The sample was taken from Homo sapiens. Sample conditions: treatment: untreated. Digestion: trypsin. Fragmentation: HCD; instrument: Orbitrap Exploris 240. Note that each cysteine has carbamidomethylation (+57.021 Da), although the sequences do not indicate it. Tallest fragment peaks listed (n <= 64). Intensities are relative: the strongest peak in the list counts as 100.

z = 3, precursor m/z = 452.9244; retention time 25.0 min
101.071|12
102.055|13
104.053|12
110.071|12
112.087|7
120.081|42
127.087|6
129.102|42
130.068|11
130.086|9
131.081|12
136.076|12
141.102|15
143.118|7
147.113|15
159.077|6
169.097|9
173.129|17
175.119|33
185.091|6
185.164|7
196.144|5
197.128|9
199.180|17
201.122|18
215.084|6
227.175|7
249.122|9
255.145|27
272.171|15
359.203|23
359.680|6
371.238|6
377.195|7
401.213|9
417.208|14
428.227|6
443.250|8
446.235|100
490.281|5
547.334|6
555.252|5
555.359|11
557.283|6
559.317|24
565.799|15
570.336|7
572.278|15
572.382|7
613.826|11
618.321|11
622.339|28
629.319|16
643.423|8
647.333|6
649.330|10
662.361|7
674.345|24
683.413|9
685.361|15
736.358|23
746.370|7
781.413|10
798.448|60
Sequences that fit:
#1 ILRTAQDLSSPR (99%)
PTMs: none | Molecular formula: C57H101N19O19 | Calculated mass: 1355.7521 Da | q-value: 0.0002 | Residues the ladder does not order: R3-A5
Fragment matches:
imm(Q)	101.07
imm(R-NH3)	112.09
internal-LS-CO	173.13
y1	175.12
internal-SP	185.09
a2	199.18
internal-LS	201.12
b2	227.18
y2-NH3	255.15
y2	272.17
y3	359.20
internal-LRT	371.24
y4-H2O	428.23
y4	446.24
b5	555.36
y10-NH3²⁺	557.28
y5	559.32
y10²⁺	565.80
y11-NH3²⁺	613.83
y11²⁺	622.34
y6	674.35
b6	683.41
b7-NH3	781.41
b7	798.45